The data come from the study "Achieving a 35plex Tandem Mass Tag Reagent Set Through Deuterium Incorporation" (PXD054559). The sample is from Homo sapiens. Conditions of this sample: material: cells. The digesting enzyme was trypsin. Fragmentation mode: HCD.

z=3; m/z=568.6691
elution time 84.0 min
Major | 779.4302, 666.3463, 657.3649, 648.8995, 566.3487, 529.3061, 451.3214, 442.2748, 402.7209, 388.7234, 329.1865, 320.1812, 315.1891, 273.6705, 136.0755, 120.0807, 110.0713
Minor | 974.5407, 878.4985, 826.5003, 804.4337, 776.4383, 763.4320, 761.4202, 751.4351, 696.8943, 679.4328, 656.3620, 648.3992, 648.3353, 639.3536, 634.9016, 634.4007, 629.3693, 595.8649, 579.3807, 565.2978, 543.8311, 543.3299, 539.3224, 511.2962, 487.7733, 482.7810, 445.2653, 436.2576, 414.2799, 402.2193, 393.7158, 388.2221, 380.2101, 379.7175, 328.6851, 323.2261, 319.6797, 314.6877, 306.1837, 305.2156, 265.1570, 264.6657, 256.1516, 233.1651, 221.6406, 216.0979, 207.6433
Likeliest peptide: [TMTpro]-METIVFLDK[TMTpro]
Probability correct: 0.99
Modifications: a TMTpro tag on the N-terminus and a TMTpro tag on K9
Formula: C66[13C]14H132N12[15N]4O21S
Cleavages seen: 8 of 8
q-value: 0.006
Source protein: Protein-L-isoaspartate O-methyltransferase domain-containing protein 2 (PCMTD2, Q9NV79)
Position in protein: 287-295
Taxon: Homo sapiens
Fragment matches:
| m/z | ion |
|---|---|
| 120.0807 | imm(F) |
| 666.3463 | b3 |
| 779.4302 | b4 |
| 566.3487 | y2 |
| 451.3214 | y1 |
| 878.4985 | b5 |
| 648.3353 | b3-H2O |
| 679.4328 | y3 |
| 565.2978 | b2 |
| 826.5003 | y4 |
| 436.2576 | b1 |
| 305.2156 | cleaved tag |
| 751.4351 | a4 |
| 761.4202 | b4-H2O |